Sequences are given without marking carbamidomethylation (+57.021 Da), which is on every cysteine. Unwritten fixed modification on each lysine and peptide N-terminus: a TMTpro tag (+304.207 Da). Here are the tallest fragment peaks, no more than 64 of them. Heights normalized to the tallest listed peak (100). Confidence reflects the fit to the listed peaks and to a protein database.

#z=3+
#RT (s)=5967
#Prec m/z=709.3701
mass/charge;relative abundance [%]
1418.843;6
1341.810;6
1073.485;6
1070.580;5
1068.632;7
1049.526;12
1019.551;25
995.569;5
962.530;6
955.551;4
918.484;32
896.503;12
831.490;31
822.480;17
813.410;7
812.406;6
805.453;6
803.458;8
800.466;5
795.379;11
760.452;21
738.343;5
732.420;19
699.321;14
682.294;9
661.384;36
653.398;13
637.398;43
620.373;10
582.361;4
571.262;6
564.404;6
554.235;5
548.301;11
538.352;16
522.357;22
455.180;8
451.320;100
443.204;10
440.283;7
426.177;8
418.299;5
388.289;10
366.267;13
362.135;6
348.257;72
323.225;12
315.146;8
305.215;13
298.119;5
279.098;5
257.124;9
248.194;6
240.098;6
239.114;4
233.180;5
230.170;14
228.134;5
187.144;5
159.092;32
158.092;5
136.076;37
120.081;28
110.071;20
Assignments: 120.081 imm F; 136.076 imm Y; 305.215 whole tag; 451.320 y1; 522.357 y2; 548.301 b2; 653.398 y3; 661.384 b3; 732.420 b4; 800.466 y4; 803.458 b5; 918.484 b6; 1049.526 b7
Assignment: DQLAADMYNFMAK
How sure: near certain, 99%
Modifications: only the fixed ones
Formula: C82[13C]14H150N18[15N]4O27S2
Calculated monoisotopic mass: 2125.0833 Da
Precursor error: +2.4 ppm
Matched intensity: 37%
Bonds covered: 10 of 12
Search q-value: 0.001
Protein's organism: Rattus norvegicus
Observed mass: 2125.088 Da
Order not shown by the fragments: D1-Q2, Y8-N9

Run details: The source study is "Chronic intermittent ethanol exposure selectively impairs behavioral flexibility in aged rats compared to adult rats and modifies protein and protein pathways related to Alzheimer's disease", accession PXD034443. The sample derives from Rattus norvegicus. Conditions of this sample: material: hippocampus; time: young adult (8 weeks old at start); tmt mix: ethanol gavage and water gavage rats; fraction: 7. Protease: trypsin. Acquisition was done on Q Exactive HF.